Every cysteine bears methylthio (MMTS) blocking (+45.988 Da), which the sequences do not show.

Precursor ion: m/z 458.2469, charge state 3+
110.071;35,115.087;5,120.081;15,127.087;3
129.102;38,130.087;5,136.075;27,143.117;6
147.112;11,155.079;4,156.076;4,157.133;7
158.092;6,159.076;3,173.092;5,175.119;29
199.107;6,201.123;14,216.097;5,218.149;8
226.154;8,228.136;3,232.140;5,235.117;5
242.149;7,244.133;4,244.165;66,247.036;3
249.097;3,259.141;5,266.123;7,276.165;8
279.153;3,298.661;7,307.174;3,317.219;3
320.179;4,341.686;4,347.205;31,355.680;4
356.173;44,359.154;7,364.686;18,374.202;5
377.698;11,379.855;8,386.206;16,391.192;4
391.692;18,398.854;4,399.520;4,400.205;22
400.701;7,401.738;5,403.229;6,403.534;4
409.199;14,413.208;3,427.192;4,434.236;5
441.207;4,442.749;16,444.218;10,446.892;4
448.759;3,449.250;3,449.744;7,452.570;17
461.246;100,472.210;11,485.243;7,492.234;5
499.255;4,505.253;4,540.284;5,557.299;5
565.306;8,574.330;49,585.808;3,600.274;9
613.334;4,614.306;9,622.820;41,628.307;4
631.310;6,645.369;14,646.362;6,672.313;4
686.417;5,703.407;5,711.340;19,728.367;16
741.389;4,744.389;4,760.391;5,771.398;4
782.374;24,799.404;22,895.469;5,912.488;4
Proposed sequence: KDRVNDALNATR, probability 0.99
Modified residues: none; Chemical formula: C55H97N21O20; Matched intensity: 52%; Measured neutral mass: 1371.719 Da
Peak labels:
155.08 internal AT-H2O
158.09 y1-NH3
173.09 internal AT
175.12 y1
228.14 internal LN
259.14 y2-NH3
276.17 y2
279.15 y5-NH3(2+)
298.66 b5-NH3(2+)
307.17 b5(2+)
347.21 y3
355.68 b6-H2O(2+)
356.17 b6-NH3(2+)
364.69 b6(2+)
391.69 b7-NH3(2+)
400.21 b7(2+)
444.22 y4-NH3
452.57 p-NH3(3+)
461.25 y4
485.24 internal DRVN
505.25 b9-NH3(2+)
540.28 b10-H2O(2+)
557.30 y5-NH3
565.31 y10(2+)
574.33 y5
613.33 b5
614.31 y11-NH3(2+)
622.82 y11(2+)
645.37 y6
711.34 b6-NH3
728.37 b6
760.39 y7
782.37 b7-NH3
799.40 b7
895.47 b8-NH3
912.49 b8

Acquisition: Digestion was done with trypsin. Instrument = Orbitrap Exploris 480; fragmentation = HCD.